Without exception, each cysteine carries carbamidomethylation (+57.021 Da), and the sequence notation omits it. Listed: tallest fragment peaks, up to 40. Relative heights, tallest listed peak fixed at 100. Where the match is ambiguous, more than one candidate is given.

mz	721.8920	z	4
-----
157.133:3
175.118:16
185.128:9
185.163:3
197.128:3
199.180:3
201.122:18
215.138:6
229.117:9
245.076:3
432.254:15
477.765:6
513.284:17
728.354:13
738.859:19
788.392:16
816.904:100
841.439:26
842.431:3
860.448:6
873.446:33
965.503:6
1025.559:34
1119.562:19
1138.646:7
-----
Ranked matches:
1. NKELQDIIAILGVDELSEDDKVTVAR with an M+1 precursor - 90%
Modified residues: none | Formula: C124H211N33O45 | Explained intensity: 90% | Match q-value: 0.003 | Precursor neutral mass: 2883.539 Da (M+1 peak)
Marked peaks:
175.118	y1
1119.562	y10
738.859	y13++
788.392	y14++
816.904	y15++
873.446	y16++
965.503	y18++
728.354	b6
841.439	b7
477.765	b8++
1025.559	b9
513.284	b9++
1138.646	b10
157.133	int IA-CO
185.128	int IA
201.122	int LS
229.117	int DI
245.076	int DE

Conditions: Proteolysis: trypsin. What were the spectra measured on? Q Exactive HF.